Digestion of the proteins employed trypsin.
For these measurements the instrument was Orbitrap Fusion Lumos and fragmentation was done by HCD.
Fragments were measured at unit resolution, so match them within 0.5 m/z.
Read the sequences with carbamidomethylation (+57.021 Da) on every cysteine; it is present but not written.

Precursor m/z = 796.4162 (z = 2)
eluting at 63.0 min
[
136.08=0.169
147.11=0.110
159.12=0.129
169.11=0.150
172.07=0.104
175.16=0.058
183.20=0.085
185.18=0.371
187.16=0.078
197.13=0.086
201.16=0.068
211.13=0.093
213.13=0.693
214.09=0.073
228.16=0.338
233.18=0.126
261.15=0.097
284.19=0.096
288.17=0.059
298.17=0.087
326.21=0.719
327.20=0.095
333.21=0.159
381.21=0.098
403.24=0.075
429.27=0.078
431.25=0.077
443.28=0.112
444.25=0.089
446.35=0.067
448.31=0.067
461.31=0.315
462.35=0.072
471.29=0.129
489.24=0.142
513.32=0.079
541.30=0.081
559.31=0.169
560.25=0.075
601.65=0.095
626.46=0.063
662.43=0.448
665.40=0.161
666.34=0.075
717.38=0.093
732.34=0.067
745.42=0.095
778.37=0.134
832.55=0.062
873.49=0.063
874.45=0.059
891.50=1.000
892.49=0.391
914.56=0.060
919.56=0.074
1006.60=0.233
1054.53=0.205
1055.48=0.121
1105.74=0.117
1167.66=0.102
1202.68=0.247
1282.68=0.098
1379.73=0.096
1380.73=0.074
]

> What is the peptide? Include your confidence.
IVPDLYPEGFQWK, probability 99%

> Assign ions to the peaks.
136.08 (Imm-Y), 147.11 (y1), 159.12 (Imm-W), 185.18 (a2), 213.13 (b2), 333.21 (y2), 443.28 (y3-18), 446.35 (y7(2+)), 461.31 (y3), 462.35 (y3 M+1), 665.40 (y5), 666.34 (y5 M+1), 873.49 (y7-18), 891.50 (y7), 892.49 (y7 M+1), 1054.53 (y8), 1055.48 (y8 M+1), 1167.66 (y9), 1282.68 (y10), 1379.73 (y11), 1380.73 (y11 M+1)